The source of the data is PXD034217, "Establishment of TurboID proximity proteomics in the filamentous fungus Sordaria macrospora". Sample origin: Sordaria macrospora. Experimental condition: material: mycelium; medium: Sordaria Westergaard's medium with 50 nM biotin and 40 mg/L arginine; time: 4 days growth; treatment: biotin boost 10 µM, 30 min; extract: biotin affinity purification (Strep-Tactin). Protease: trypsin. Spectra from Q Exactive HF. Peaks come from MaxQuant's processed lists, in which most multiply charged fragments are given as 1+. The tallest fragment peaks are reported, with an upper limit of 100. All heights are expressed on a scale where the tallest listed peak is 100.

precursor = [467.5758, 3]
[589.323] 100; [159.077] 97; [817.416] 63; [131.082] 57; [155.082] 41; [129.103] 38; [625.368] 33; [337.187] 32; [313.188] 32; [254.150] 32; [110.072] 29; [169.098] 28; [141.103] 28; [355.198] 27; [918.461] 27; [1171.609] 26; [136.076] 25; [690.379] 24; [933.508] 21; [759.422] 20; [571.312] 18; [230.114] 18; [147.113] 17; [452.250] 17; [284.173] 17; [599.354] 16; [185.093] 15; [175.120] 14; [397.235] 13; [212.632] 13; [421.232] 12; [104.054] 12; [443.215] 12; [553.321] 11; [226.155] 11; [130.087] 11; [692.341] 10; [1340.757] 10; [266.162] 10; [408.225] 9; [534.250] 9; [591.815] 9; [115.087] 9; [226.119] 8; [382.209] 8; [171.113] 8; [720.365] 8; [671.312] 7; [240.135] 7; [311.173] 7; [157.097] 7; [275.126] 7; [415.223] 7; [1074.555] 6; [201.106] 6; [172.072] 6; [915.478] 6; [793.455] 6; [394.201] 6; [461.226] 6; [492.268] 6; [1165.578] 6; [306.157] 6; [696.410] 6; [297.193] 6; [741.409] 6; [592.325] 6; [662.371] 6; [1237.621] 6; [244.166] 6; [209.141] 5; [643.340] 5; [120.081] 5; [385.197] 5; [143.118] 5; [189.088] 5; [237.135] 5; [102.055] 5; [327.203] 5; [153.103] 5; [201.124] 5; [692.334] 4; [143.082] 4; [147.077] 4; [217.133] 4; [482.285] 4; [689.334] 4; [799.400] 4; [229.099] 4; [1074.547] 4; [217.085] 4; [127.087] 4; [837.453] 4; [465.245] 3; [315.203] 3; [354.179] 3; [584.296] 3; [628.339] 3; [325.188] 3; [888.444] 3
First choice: SAAPGVTPMPAHHK 99%
Mods: none
Molecular formula: C61H97N19O17S
Theoretical neutral mass: 1399.7031 Da
Error: +1.8 ppm
Explained intensity: 50%
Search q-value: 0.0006
Protein's organism: Sordaria macrospora
Neutral mass: 1399.706 Da
Residues whose order the peaks leave open: S1-A2, G5-V6
Annotated peaks: 104.054 = Imm-M, 110.072 = Imm-H, 129.103 = y1-H2O, 130.087 = y1-NH3, 131.082 = a2, 147.113 = y1, 159.077 = b2, 226.119 = internal-APG, 230.114 = b3, 240.135 = internal-AAP, 254.150 = internal-PGV, 266.162 = y2-H2O, 284.173 = y2, 306.157 = internal-PAH, 325.188 = internal-APGV, 355.198 = internal-PGVT, 421.232 = y3, 443.215 = internal-PAHH, 452.250 = internal-PGVTP, 465.245 = b6-H2O, 492.268 = y4, 534.250 = internal-PMPAH, 589.323 = y5, 671.312 = internal-PMPAHH, 720.365 = y6, 817.416 = y7, 918.461 = y8, 1074.547 = y10, 1171.609 = y11